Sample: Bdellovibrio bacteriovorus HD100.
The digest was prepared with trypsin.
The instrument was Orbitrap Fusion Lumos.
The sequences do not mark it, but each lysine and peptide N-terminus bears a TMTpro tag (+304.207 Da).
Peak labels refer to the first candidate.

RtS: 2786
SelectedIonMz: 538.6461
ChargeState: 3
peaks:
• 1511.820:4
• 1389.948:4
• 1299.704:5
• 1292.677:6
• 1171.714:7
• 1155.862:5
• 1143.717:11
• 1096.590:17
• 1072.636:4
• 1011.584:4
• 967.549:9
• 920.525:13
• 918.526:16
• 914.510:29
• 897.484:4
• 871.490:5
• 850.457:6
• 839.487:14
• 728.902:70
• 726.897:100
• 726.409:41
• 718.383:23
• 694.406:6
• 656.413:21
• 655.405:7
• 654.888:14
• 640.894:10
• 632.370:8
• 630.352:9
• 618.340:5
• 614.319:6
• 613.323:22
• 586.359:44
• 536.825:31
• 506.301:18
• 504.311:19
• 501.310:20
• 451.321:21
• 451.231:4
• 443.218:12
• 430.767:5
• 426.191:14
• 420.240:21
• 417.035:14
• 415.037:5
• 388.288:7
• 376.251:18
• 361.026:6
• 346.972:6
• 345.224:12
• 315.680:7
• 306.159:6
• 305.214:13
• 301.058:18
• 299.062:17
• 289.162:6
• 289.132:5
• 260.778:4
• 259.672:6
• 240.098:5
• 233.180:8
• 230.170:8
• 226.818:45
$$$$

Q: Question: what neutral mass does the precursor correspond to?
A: The value is 1612.916 Da, the product of (m/z − 1.00728) and 3.

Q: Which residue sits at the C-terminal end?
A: R, that is, arginine.

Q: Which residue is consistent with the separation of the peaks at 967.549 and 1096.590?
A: A difference of 129.041 is observed; it matches glutamate (E), residue mass 129.043.

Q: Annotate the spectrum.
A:
259.672  b2^2+
289.132  y2-NH3
305.214  whole tag
306.159  y2
315.680  b3-NH3^2+
426.191  y3-NH3
443.218  y3
501.310  b6^2+
536.825  b7^2+
586.359  b8^2+
613.323  y5
618.340  y10-NH3^2+
630.352  b3-NH3
654.888  b9^2+
726.409  y6
839.487  y7
871.490  b5-NH3
967.549  y8
1072.636  b7
1096.590  y9
1143.717  a8
1171.714  b8

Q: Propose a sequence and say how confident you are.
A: GREQILAVHMR (99%)

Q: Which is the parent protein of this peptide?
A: ATP-dependent zinc metalloprotease FtsH 1 (ftsH1, Q6MLS7), residues 337 to 347.

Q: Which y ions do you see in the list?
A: y2, y3, y5, y6, y7, y8 and y9.

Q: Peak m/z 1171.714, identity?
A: The ion b8 accounts for m/z 1171.714: the first 8 residues (GREQILAV), charge 1+.